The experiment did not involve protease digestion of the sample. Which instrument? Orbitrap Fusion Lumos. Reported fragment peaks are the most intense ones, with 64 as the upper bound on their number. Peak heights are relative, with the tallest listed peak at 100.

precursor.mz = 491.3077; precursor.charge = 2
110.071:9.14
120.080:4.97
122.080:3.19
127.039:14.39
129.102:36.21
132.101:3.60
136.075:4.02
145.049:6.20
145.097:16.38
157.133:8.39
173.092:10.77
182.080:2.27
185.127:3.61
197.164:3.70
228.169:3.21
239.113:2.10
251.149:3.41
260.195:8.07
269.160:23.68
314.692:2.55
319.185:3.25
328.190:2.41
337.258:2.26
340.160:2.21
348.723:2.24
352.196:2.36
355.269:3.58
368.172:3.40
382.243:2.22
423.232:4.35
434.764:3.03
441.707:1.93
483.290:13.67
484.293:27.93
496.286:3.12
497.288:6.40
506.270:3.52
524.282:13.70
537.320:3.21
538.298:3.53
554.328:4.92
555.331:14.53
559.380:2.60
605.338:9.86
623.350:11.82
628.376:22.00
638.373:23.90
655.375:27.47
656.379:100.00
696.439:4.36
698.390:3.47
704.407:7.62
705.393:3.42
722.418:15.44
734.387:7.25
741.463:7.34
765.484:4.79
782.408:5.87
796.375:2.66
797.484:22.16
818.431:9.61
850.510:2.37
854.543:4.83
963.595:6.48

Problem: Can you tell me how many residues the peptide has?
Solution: Number of residues: 9.

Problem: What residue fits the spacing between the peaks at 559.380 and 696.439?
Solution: Difference 137.059, in line with histidine (H) (residue mass 137.059).

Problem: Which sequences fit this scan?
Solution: ALTHTVVKL
Assignment confidence: 99%

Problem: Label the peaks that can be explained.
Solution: 110.071 imm(H) | 132.101 y1 | 157.133 a2 | 185.127 b2 | 260.195 y2 | 340.160 internal THT | 348.723 y6^2 | 352.196 internal LTH | 423.232 b4 | 496.286 a5 | 506.270 b5-H2O | 524.282 b5 | 559.380 y5 | 605.338 b6-H2O | 623.350 b6 | 696.439 y6 | 704.407 b7-H2O | 722.418 b7 | 797.484 y7 | 850.510 b8

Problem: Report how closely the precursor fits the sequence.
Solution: Calculated m/z: 491.3082; error: -1.0 ppm.

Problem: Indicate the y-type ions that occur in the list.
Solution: y1, y2, y5, y6 and y7.

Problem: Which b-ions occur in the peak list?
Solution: b2, b4, b5, b6, b7 and b8.